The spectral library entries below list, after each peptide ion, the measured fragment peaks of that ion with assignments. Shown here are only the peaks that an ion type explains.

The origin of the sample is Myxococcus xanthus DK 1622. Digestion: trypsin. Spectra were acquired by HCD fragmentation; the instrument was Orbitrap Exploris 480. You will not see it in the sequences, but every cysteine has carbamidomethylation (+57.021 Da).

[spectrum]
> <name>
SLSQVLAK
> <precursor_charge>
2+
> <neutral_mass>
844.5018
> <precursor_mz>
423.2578
315.167	21.25 [int SQV]
331.234	14.79 [y3+]
414.255	6.55 [precursor-H2O++]
428.251	8.26 [int LSQV]
430.303	12.33 [y4+]
558.360	7.24 [y5+]
645.393	100.00 [y6+]
Assignment confidence: 99%

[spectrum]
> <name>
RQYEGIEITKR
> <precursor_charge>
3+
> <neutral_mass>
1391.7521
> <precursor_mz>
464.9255
314.692	25.24 [y5-H2O++]
323.697	12.34 [y5++]
404.263	44.04 [y3+]
448.232	14.95 [b3+]
517.347	52.15 [y4+]
577.277	12.43 [b4+]
628.382	14.62 [y5-H2O+]
634.294	100.00 [b5+]
646.388	74.67 [y5+]
747.376	30.79 [b6+]
876.425	25.95 [b7+]
Assignment confidence: 99%